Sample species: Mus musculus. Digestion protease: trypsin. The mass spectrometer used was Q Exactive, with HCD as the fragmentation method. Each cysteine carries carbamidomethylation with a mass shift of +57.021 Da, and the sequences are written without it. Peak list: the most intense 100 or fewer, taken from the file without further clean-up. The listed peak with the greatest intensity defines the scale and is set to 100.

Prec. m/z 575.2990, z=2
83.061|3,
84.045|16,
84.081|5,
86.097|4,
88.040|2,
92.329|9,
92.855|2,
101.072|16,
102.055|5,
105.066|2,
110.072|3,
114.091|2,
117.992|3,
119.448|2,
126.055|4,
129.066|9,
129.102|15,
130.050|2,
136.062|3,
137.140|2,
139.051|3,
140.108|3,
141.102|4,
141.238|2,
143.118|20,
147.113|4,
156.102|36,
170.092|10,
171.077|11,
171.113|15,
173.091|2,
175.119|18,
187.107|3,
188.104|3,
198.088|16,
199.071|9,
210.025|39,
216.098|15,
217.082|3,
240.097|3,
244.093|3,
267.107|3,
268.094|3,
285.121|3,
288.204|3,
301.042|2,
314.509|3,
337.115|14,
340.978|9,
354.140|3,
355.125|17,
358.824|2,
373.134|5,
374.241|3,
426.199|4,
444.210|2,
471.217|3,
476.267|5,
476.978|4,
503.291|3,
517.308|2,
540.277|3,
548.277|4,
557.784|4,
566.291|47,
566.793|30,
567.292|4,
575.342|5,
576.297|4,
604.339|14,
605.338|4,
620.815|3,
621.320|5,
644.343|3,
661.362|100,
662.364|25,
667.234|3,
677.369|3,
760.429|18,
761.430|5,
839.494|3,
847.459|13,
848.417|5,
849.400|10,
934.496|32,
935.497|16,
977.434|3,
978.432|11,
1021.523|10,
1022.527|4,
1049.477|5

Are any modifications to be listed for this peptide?
No modifications to list.

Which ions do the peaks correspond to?
175.119 = y1, 288.204 = y2, 517.308 = y4, 604.339 = y5, 661.362 = y6, 760.429 = y7, 847.459 = y8, 934.496 = y9, 1021.523 = y10, 216.098 = b2, 644.343 = y6-NH3, 198.088 = b2-H2O, 199.071 = b2-NH3, 285.121 = b3-H2O, 373.134 = b4-NH3, 471.217 = b5-H2O, 101.072 = a1, 188.104 = a2, 566.291 = parent-H2O^2+, 187.107 = int(SV), 84.045 = imm Q-NH3, 86.097 = imm L/I, 566.793 = parent-H2O^2+ isotope, 567.292 = parent-H2O^2+ 2nd isotope, 605.338 = y5 isotope, 662.364 = y6 isotope, 761.430 = y7 isotope, 935.497 = y9 isotope, 1022.527 = y10 isotope

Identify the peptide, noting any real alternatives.
- QSSSVGSQTLR (confidence 0.99)

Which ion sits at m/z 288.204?
For m/z 288.204, the assignment is y2: the last 2 residues (LR), charge 1+.

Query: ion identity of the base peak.
The peak at m/z 661.362 belongs to y6, i.e. the last 6 residues (GSQTLR), charge 1+.

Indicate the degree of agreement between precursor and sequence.
The error is +4.2 ppm, given a calculated m/z of 575.2966.

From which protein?
Histone H3-like centromeric protein A (Cenpa, O35216), residues 24 to 34.